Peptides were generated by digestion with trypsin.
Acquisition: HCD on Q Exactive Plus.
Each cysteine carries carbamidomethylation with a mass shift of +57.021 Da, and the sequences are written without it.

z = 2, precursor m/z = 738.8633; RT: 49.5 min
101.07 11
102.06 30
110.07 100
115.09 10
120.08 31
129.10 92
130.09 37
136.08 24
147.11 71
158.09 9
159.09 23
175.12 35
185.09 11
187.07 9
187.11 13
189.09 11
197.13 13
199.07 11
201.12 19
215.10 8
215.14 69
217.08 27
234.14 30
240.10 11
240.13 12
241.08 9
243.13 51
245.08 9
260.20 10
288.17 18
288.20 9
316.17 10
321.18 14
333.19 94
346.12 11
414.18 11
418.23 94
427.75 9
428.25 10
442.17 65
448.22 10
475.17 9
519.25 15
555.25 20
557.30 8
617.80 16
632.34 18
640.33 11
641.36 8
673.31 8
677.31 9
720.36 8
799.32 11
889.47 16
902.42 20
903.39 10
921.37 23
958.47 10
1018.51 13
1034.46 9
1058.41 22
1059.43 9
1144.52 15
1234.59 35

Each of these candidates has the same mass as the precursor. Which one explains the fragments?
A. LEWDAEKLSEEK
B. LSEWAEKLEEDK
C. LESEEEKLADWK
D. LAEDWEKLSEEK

Best fit: C

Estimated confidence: 99%
Annotation:
102.06 Imm-E
129.10 y1-H2O
130.09 y1-NH3
147.11 y1
159.09 Imm-W
215.14 a2
243.13 b2
316.17 y2-NH3
333.19 y2
346.12 internal ESE
428.25 internal KLAD
448.22 y3
475.17 internal ESEE
519.25 y4
617.80 y10^2
632.34 y5
673.31 y11-H2O^2
889.47 y7
958.47 b8
1018.51 y8
1144.52 b10
1234.59 y10